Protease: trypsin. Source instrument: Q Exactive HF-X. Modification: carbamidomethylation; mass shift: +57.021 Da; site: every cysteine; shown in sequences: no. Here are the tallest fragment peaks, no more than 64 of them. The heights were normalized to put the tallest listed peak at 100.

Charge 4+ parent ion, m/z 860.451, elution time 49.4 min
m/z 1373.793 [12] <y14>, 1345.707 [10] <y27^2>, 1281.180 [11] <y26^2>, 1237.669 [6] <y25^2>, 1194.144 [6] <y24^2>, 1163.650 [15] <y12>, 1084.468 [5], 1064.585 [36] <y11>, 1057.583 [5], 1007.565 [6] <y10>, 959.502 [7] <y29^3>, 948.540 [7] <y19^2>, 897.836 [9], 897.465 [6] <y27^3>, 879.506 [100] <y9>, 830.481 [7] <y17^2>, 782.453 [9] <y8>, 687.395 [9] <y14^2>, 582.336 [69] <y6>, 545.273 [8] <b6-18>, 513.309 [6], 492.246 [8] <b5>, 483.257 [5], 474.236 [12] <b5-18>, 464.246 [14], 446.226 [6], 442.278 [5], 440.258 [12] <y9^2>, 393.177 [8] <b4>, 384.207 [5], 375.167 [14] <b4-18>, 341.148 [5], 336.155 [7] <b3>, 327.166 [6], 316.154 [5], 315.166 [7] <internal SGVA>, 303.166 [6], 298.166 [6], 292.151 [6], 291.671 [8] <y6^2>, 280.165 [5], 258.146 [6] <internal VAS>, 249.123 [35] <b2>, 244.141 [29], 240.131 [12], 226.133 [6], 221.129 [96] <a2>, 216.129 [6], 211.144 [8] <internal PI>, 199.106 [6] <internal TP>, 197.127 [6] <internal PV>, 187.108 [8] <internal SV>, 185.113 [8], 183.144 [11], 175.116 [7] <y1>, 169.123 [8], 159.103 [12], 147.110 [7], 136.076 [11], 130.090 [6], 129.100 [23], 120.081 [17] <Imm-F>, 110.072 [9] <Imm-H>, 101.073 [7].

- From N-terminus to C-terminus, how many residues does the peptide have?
  35 amino acid residues.

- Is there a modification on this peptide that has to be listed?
  No modifications to list.

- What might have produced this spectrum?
  TFSGVASVESSSGEAFHVGKTPIVGQPSIPGGPVR
P(correct): 99%
Not ruled out: n/a

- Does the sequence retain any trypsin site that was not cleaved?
  1 found, after K20.

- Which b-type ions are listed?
  b2, b3, b4 and b5.

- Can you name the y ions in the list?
  y1, y6, y8, y9, y10, y11, y12, y14, y17, y19, y24, y25, y26, y27 and y29.